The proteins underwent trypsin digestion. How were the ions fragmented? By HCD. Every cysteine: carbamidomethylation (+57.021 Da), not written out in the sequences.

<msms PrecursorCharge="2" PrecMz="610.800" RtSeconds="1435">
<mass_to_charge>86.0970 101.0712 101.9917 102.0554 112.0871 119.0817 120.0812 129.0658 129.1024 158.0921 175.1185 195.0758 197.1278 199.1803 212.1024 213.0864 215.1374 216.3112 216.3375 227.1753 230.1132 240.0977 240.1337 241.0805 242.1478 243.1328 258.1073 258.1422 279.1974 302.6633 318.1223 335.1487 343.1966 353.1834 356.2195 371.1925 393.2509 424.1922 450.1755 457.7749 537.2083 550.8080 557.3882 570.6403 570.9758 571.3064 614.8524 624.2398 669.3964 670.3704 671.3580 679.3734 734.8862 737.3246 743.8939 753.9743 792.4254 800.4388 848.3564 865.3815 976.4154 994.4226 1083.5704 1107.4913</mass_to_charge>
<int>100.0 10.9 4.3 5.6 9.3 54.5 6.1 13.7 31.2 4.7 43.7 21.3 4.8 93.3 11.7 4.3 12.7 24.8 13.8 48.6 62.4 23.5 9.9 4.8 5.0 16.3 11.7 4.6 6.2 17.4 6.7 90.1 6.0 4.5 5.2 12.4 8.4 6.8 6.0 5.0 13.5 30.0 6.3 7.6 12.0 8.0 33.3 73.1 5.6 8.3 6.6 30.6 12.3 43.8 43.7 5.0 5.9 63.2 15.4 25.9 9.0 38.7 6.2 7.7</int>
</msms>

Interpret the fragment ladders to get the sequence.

The neutral mass is 1219.585 Da for the 2+ precursor at m/z 610.800.

y ladder as read from the C-terminus, with water plus a proton (19.018) as the base:
y1 175.1185: +156.1007 = R
y2 335.1487: +160.0302 = C(+57.02)
y3 450.1755: +115.0268 = D
y4 537.2083: +87.0328 = S
y5 624.2398: +87.0315 = S
y6 737.3246: +113.0848 = L/I
y7 865.3815: +128.0569 = Q
y8 994.4226: +129.0411 = E
From the end of the y ladder to the whole peptide (MH+): 226.17 = maybe L/I + L/I

Stepping through the b ions from the N-terminus, beginning from a proton (1.007):
b2 227.1753: +226.1680 = maybe L/I + L/I
b3 356.2195: +129.0442 = E

These steps get as far as {226.1680}EQLSSDCR, leaving the gaps open. Each L may be isoleucine.

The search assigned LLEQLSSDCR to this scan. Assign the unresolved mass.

226.1680: LL, 226.168 by calculation
Total: 1219.587 Da calculated, 1219.585 Da from the precursor.

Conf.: 99%
Fragment ions: 86.10 [immonium L/I] | 101.07 [immonium Q] | 102.06 [immonium E] | 112.09 [immonium R-NH3] | 158.09 [y1-NH3] | 175.12 [y1] | 199.18 [a2] | 215.14 [LE-CO internal] | 227.18 [b2] | 230.11 [EQ-CO internal] | 240.10 [EQ-H2O internal] | 242.15 [QL internal] | 243.13 [LE internal] | 258.11 [EQ internal] | 318.12 [y2-NH3] | 335.15 [y2] | 353.18 [LEQ-H2O internal] | 356.22 [b3] | 371.19 [LEQ internal] | 424.19 [y7-H2O^2] | 450.18 [y3] | 537.21 [y4] | 624.24 [y5] | 737.32 [y6] | 848.36 [y7-NH3] | 865.38 [y7] | 976.42 [y8-H2O] | 994.42 [y8]